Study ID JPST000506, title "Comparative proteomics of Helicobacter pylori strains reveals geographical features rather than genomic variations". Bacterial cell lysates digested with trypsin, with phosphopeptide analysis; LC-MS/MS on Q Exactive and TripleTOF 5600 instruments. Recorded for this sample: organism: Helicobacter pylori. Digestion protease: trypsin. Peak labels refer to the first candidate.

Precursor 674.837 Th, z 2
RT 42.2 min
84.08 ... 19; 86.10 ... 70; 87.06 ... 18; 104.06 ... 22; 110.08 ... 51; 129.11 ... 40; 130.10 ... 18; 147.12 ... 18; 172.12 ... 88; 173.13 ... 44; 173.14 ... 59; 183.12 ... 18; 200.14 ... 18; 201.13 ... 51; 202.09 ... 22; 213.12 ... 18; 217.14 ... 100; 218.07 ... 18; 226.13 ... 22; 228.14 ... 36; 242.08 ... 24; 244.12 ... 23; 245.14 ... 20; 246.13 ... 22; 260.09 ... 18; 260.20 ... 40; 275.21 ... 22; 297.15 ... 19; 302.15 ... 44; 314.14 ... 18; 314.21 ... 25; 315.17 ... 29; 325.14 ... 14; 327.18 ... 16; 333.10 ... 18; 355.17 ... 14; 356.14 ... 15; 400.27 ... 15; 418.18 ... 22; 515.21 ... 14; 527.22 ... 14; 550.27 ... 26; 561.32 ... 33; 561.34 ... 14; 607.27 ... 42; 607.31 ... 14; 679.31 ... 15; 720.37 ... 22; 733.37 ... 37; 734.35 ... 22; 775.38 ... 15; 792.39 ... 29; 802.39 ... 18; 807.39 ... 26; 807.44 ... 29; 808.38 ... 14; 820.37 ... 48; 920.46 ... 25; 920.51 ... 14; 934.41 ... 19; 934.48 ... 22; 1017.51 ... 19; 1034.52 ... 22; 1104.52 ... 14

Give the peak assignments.
m/z 260.20: y2+
m/z 561.32: y5+
m/z 733.37: y7+
m/z 820.37: y8+
m/z 934.48: y9+
m/z 1104.52: y11+
m/z 245.14: b2+
m/z 302.15: b3+
m/z 802.39: y8-H2O+
m/z 104.06: a1+
m/z 217.14: a2+
m/z 297.15: int. LNS-H2O
m/z 315.17: int. LNS

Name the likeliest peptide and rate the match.
MIGLNSGDSVDLK (prob. 99%)

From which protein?
Type I restriction enzyme endonuclease subunit (F7218_02800, A0A7K1NZC9, Helicobacter pylori), residues 786 to 798 (shared; other genes: 3).

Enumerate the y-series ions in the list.
y2, y5, y7, y8, y9 and y11.

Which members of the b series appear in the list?
b2 and b3.

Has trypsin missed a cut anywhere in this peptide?
No, none.